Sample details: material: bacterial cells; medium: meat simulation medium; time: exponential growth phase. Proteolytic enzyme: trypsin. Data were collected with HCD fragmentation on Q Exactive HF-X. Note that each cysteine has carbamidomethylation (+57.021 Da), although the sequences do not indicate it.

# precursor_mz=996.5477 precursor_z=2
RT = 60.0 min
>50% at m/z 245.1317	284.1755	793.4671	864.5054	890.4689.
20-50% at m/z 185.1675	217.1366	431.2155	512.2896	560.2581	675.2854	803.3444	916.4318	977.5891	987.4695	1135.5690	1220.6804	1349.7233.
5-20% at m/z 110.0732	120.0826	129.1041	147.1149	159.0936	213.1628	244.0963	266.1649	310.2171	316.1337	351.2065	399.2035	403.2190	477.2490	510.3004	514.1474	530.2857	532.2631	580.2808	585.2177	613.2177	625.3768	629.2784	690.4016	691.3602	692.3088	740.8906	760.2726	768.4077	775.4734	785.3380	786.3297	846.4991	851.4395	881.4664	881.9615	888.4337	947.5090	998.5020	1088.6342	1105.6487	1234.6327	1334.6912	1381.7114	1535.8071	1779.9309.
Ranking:
  VIPFWEDQIAPAILDHK | 0.99
Calculated mass: 1991.0516 Da | Backbone bonds with an ion: 14 of 16 | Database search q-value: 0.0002 | Taxon: Carnobacterium divergens | Precursor neutral mass: 1991.081 Da | Residues the ladder does not order: V1-I2, P11-A12
Fragment annotation: 147.11 y1, 284.18 y2, 399.20 y3, 512.29 y4, 625.38 y5, 793.47 y7, 864.51 y8, 977.59 y9, 1105.65 y10, 1220.68 y11, 1349.72 y12, 1535.81 y13, 768.41 y13++, 1779.93 y15, 890.47 y15++, 213.16 b2, 310.22 b3, 129.10 y1-H2O, 266.16 y2-H2O, 846.50 y8-H2O, 1088.63 y10-NH3, 881.47 y15-H2O++, 881.96 y15-NH3++, 185.17 a2, 217.14 internal PF-CO, 244.10 internal DQ, 245.13 internal PF, 316.13 internal WE, 431.22 internal PFW, 510.30 internal PAILD, 560.26 internal PFWE, 675.29 internal PFWED, 803.34 internal PFWEDQ, 110.07 H immonium, 120.08 F immonium, 159.09 W immonium